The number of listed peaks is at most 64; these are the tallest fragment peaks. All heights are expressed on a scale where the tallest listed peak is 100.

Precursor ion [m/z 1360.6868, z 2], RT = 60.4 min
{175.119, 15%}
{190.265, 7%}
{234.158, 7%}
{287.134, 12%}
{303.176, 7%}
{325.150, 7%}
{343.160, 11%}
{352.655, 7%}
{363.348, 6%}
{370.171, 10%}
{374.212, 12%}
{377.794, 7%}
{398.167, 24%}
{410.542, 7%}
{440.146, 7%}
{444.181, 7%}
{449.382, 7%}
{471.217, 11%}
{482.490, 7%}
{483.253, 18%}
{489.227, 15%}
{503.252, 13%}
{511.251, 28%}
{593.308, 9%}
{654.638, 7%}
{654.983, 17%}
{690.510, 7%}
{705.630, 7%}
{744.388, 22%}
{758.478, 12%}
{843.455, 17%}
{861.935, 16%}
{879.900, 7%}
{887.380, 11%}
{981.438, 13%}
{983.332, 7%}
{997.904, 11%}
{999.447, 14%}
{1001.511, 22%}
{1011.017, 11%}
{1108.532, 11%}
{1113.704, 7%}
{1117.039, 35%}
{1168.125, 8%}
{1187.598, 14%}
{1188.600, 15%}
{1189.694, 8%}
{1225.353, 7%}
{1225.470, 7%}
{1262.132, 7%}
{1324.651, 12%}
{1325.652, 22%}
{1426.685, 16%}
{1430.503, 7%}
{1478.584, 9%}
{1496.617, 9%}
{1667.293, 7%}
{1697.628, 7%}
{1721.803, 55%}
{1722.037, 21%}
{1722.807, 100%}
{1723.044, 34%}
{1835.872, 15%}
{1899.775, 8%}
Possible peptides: {"TGTTQPNGQIPQATHSVSAVLQ[+0.9840]EAQR": "more likely than not", "TGTTQPNGQIPQ[+0.9840]ATHSVSAVLQEAQR": "less likely"}
Measured neutral mass: 2719.359 Da
Fragment matches, taking the likeliest candidate:
175.119	y1
303.176	y2
343.160	b4-H2O
374.212	y3
471.217	b5-H2O
489.227	b5
503.252	y4
861.935	y16^2
1011.017	y19^2

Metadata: Material from Homo sapiens was analysed. Protease for the digest: trypsin. Peptides were fragmented with HCD.